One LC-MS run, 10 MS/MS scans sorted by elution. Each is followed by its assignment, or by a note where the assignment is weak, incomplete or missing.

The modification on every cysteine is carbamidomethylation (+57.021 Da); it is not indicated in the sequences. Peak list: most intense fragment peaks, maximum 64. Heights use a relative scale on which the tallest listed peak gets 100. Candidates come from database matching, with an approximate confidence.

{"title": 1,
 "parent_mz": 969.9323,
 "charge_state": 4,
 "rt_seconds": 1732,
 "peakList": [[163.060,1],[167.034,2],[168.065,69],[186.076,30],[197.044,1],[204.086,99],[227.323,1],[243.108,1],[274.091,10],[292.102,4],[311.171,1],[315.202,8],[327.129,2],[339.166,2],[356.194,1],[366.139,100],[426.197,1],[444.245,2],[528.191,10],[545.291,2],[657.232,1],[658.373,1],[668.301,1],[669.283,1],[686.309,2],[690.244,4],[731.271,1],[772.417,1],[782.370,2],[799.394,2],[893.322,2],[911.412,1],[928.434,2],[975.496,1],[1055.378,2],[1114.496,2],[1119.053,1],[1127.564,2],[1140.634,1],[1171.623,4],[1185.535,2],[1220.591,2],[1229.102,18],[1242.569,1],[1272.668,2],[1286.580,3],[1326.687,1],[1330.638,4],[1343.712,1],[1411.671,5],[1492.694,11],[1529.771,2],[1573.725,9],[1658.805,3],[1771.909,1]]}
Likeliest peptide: ADGTVNQIEGEATPVNLTEPAK plus an N-glycan near 1623 Da; its composition is open (confidence 90%)
Peak assignments: 168.07 -> HexNAc-2H2O oxonium; 186.08 -> HexNAc-H2O oxonium; 204.09 -> HexNAc oxonium; 243.11 -> internal NQ; 311.17 -> internal PVN; 315.20 -> y3; 327.13 -> b4-H2O; 356.19 -> internal NQI; 366.14 -> HexHexNAc oxonium; 426.20 -> b5-H2O; 444.25 -> y4; 528.19 -> Hex2HexNAc oxonium; 545.29 -> y5; 658.37 -> y6; 668.30 -> b7-H2O; 669.28 -> b7-NH3; 686.31 -> b7; 772.42 -> y7; 782.37 -> b8-NH3; 799.39 -> b8; 911.41 -> b9-NH3; 928.43 -> b9; 1114.50 -> b11; 1127.56 -> Y0^2+; 1185.54 -> b12; 1229.10 -> Y1^2+; 1286.58 -> b13; 1326.69 -> y13; 1330.64 -> Y2^2+; 1411.67 -> Y3^2+; 1492.69 -> Y4^2+; 1573.73 -> Y5^2+

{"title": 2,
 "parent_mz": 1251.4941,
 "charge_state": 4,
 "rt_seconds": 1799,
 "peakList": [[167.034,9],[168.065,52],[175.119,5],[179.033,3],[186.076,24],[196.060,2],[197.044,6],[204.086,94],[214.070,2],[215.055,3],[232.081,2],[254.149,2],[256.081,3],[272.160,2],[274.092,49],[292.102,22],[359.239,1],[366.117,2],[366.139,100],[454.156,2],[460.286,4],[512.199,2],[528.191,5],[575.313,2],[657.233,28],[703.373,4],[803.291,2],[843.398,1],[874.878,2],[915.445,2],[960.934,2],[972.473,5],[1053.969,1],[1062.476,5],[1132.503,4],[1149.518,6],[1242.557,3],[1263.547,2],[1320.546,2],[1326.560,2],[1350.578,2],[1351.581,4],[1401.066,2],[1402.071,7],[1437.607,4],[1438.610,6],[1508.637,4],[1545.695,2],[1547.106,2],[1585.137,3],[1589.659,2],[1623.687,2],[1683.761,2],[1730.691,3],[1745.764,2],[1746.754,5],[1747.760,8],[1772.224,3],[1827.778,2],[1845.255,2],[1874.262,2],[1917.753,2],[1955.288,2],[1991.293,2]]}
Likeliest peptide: not identified

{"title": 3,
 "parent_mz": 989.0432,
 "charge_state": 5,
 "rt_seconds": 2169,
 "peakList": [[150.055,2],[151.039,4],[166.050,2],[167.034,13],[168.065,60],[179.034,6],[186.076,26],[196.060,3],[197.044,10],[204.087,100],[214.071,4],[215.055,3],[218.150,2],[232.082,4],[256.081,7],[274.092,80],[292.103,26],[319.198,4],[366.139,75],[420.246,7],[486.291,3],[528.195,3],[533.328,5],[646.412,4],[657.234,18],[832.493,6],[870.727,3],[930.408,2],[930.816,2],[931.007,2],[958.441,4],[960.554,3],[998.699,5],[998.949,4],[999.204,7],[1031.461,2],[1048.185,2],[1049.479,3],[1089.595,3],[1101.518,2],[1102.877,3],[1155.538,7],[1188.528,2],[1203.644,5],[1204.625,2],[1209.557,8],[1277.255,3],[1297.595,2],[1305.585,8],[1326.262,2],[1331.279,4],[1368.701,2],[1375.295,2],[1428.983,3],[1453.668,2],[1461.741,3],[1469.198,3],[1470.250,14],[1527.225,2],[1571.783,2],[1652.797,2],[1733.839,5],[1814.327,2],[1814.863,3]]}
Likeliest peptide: not identified

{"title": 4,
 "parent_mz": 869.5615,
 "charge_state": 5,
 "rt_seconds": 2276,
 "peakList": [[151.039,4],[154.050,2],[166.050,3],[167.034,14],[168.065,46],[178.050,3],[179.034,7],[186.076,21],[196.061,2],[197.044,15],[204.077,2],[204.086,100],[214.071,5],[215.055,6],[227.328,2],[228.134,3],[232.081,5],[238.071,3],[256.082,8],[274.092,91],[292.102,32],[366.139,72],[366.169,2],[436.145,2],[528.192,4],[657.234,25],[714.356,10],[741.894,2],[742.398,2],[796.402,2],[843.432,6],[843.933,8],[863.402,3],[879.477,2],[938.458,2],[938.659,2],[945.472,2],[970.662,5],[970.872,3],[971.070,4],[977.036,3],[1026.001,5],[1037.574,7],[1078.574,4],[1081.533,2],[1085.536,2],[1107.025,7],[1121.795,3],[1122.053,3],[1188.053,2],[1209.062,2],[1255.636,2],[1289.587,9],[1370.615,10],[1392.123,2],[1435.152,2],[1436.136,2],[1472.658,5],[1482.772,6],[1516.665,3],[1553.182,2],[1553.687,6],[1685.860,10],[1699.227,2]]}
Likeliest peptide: N[Glycan:HexNAc5Hex6NeuAc3]LSMPLLPADFHK (confidence 90%)
Modifications: an N-glycan of composition HexNAc5Hex6NeuAc3 on N1
Peak assignments: 168.07 -> HexNAc-2H2O oxonium; 186.08 -> HexNAc-H2O oxonium; 204.09 -> HexNAc oxonium; 228.13 -> b2; 274.09 -> NeuAc-H2O oxonium; 292.10 -> NeuAc oxonium; 366.14 -> HexHexNAc oxonium; 528.19 -> Hex2HexNAc oxonium; 657.23 -> HexHexNAcNeuAc oxonium; 714.36 -> y6; 741.89 -> Y0^2+; 742.40 -> Y0^2+ 13C; 843.43 -> Y1^2+; 843.93 -> Y1^2+ 13C; 1026.00 -> Y3^2+; 1037.57 -> y9; 1107.03 -> Y4^2+; 1188.05 -> Y5^2+; 1255.64 -> y11; 1482.77 -> Y0; 1685.86 -> Y1

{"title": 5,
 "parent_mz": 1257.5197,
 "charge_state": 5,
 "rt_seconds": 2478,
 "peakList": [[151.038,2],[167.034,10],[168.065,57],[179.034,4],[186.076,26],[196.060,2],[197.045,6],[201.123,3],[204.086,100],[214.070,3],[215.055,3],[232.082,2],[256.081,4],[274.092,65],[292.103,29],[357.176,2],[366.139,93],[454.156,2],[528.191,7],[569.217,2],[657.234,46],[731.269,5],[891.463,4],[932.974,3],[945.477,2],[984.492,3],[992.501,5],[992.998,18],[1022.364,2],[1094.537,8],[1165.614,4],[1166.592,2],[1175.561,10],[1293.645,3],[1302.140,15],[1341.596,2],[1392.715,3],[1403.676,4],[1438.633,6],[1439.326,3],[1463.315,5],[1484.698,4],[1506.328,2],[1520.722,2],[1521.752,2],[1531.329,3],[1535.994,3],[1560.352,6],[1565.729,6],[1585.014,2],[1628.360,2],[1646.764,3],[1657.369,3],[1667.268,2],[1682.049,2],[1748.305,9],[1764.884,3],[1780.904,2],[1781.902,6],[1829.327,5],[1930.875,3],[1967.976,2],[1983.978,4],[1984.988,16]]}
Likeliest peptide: none found

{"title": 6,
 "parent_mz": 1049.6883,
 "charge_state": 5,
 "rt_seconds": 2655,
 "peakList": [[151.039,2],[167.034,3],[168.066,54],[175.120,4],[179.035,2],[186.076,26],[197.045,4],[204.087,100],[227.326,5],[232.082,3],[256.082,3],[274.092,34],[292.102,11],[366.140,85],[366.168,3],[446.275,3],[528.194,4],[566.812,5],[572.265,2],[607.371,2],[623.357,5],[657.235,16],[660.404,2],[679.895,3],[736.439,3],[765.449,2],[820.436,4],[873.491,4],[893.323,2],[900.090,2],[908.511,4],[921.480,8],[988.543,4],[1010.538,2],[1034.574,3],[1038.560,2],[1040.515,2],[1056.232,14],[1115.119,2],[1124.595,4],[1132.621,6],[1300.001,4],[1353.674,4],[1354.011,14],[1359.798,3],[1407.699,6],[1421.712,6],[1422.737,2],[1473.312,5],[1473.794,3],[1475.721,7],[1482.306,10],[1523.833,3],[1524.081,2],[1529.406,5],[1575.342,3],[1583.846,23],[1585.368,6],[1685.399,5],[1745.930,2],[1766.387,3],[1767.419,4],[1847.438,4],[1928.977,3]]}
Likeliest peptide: LSLHRPALEDLLLGSEAN[Glycan:HexNAc5Hex6NeuAc1]LTCTLTGLR selected as M+2 (confidence 90%)
Modifications: an N-glycan of composition HexNAc5Hex6NeuAc1 on N18
Peak assignments: 168.07 -> HexNAc-2H2O oxonium; 175.12 -> y1; 186.08 -> HexNAc-H2O oxonium; 204.09 -> HexNAc oxonium; 274.09 -> NeuAc-H2O oxonium; 292.10 -> NeuAc oxonium; 366.14 -> HexHexNAc oxonium; 446.28 -> y4; 528.19 -> Hex2HexNAc oxonium; 566.81 -> b10^2+; 607.37 -> b5; 623.36 -> b11^2+; 657.24 -> HexHexNAcNeuAc oxonium; 660.40 -> y6; 679.90 -> b12^2+; 736.44 -> b13^2+; 820.44 -> y7; 908.51 -> b17^2+; 921.48 -> y8; 988.54 -> Y0^3+; 1034.57 -> y9; 1056.23 -> Y1^3+; 1132.62 -> b10; 1475.72 -> y14-NH3; 1482.31 -> Y0^2+; 1583.85 -> Y1^2+; 1685.40 -> Y2^2+; 1847.44 -> Y4^2+

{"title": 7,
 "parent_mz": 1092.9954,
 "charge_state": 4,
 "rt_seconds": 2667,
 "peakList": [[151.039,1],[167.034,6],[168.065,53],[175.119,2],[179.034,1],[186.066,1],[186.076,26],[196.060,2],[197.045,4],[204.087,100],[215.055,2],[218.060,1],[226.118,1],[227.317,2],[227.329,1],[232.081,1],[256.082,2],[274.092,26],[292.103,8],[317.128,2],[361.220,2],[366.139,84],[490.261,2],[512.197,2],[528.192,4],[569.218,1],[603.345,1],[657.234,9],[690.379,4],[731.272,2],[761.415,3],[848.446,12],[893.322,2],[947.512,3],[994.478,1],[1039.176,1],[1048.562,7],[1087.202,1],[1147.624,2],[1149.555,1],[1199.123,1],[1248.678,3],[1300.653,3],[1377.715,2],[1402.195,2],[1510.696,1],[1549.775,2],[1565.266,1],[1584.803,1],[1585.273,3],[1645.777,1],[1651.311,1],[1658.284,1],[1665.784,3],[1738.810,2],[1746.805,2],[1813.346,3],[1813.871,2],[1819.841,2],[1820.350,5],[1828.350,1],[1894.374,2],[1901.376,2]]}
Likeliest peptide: GCVLLSYLNETVTVSASLESVR with an N-glycan of about 1972 Da, composition not settled (confidence 90%)
Peak assignments: 168.07 -> HexNAc-2H2O oxonium; 175.12 -> y1; 186.08 -> HexNAc-H2O oxonium; 204.09 -> HexNAc oxonium; 218.06 -> b2; 317.13 -> b3; 361.22 -> y3; 366.14 -> HexHexNAc oxonium; 490.26 -> y4; 512.20 -> HexHexNAcFuc oxonium; 528.19 -> Hex2HexNAc oxonium; 603.35 -> y5; 690.38 -> y6; 761.42 -> y7; 848.45 -> y8; 947.51 -> y9; 1048.56 -> y10; 1147.62 -> y11; 1149.56 -> b10; 1199.12 -> Y0^2+; 1248.68 -> y12; 1300.65 -> Y1^2+; 1377.72 -> y13; 1402.20 -> Y2^2+; 1549.78 -> b14

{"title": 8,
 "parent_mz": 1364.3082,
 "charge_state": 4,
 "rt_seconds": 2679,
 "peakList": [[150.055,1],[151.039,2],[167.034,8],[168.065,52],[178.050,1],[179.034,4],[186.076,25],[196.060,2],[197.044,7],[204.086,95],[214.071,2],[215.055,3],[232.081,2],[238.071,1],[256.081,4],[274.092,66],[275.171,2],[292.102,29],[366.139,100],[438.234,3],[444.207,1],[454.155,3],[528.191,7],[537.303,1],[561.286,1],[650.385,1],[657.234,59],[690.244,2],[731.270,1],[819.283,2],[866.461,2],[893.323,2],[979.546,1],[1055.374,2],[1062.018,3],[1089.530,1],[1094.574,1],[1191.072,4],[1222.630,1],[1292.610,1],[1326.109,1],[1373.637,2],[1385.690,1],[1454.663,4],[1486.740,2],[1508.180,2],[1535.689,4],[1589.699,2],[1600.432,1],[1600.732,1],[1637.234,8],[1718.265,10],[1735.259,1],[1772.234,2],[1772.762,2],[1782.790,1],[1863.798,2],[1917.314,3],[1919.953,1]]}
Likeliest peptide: unknown

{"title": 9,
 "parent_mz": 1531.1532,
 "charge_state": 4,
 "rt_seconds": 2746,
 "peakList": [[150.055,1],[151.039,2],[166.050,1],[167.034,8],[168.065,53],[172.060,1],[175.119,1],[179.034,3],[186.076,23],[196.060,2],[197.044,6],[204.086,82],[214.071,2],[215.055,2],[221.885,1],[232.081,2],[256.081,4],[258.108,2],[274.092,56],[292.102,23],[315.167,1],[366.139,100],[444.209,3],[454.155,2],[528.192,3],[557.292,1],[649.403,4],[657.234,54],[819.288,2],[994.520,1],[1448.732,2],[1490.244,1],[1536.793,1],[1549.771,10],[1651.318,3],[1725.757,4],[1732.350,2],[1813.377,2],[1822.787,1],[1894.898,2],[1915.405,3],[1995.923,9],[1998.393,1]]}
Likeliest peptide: SVQEIQATFFYFTPN[Glycan:HexNAc6Hex7NeuAc3]KTEDTIFLR (confidence 90%)
Modifications: an N-glycan of composition HexNAc6Hex7NeuAc3 on N15
Peak assignments: 168.07 -> HexNAc-2H2O oxonium; 175.12 -> y1; 186.08 -> HexNAc-H2O oxonium; 204.09 -> HexNAc oxonium; 258.11 -> internal QE; 274.09 -> NeuAc-H2O oxonium; 292.10 -> NeuAc oxonium; 315.17 -> b3; 366.14 -> HexHexNAc oxonium; 444.21 -> b4; 528.19 -> Hex2HexNAc oxonium; 557.29 -> b5; 649.40 -> y5; 657.23 -> HexHexNAcNeuAc oxonium; 994.52 -> y8; 1549.77 -> Y1^2+; 1651.32 -> Y2^2+; 1732.35 -> Y3^2+; 1813.38 -> Y4^2+

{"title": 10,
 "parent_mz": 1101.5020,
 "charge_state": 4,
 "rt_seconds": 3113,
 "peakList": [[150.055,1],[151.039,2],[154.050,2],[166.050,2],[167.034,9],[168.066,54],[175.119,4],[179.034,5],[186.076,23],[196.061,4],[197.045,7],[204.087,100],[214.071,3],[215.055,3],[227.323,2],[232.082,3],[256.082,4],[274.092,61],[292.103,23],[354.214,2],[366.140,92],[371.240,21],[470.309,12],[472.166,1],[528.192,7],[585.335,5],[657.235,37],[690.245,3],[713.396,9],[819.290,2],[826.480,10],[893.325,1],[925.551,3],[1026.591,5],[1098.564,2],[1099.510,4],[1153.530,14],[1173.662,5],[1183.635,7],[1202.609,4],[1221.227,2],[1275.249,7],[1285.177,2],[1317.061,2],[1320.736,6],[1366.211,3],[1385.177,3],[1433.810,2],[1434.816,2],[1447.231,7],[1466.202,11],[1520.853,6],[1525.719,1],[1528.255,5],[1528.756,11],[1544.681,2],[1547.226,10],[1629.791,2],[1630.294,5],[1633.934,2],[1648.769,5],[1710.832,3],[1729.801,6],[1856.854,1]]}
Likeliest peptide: VSN[Glycan:HexNAc4Hex7NeuAc1]QTLSLFFTVLQDVPVR selected as M+2 (confidence 90%)
Modifications: an N-glycan of composition HexNAc4Hex7NeuAc1 on N3
Peak assignments: 168.07 -> HexNAc-2H2O oxonium; 175.12 -> y1; 186.08 -> HexNAc-H2O oxonium; 204.09 -> HexNAc oxonium; 274.09 -> NeuAc-H2O oxonium; 292.10 -> NeuAc oxonium; 354.21 -> y3-NH3; 366.14 -> HexHexNAc oxonium; 371.24 -> y3; 470.31 -> y4; 528.19 -> Hex2HexNAc oxonium; 585.34 -> y5; 657.24 -> HexHexNAcNeuAc oxonium; 713.40 -> y6; 826.48 -> y7; 925.55 -> y8; 1026.59 -> y9; 1173.66 -> y10; 1183.64 -> Y1^2+; 1285.18 -> Y2^2+; 1320.74 -> y11; 1366.21 -> Y3^2+; 1433.81 -> y12; 1434.82 -> y12 13C; 1447.23 -> Y4^2+; 1520.85 -> y13; 1528.26 -> Y5^2+; 1528.76 -> Y5^2+ 13C; 1633.93 -> y14

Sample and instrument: Conditions of this sample: material: plasma. Enzyme used for proteolysis: trypsin. The method of fragmentation was HCD.